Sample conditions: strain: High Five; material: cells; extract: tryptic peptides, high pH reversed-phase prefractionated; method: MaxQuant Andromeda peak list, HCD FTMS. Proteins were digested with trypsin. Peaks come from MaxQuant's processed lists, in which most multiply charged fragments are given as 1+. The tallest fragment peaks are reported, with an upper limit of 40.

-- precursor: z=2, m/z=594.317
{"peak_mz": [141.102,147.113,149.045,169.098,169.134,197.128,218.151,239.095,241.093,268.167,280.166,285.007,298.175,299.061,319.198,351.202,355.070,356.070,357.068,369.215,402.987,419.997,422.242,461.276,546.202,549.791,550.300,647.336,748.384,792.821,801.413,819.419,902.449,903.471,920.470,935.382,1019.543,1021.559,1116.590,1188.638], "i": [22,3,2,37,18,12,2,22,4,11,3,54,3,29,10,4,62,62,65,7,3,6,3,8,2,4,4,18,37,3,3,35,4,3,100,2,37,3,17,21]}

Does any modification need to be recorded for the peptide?
No, nothing to report.

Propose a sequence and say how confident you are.
APVTATGEAATAK
How sure: 99%

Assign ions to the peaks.
141.10 a(2), 147.11 y(1), 169.10 b(2), 169.13 internal PV-CO, 197.13 internal PV, 218.15 y(2), 268.17 b(3), 280.17 internal PVT-H2O, 298.18 internal PVT, 319.20 y(3), 351.20 b(4)-H2O, 369.22 b(4), 422.24 b(5)-H2O, 461.28 y(5), 549.79 y(12)-H2O^2, 647.34 y(7), 748.38 y(8), 801.41 y(9)-H2O, 819.42 y(9), 902.45 y(10)-H2O, 920.47 y(10), 1019.54 y(11), 1116.59 y(12)

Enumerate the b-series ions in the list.
b2, b3 and b4.

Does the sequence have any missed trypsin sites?
It has none.

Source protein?
F-actin-capping protein subunit alpha (LOC113502320, A0A7E5WH02, Trichoplusia ni), residues 218 to 230.

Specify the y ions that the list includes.
y1, y2, y3, y5, y7, y8, y9, y10, y11 and y12.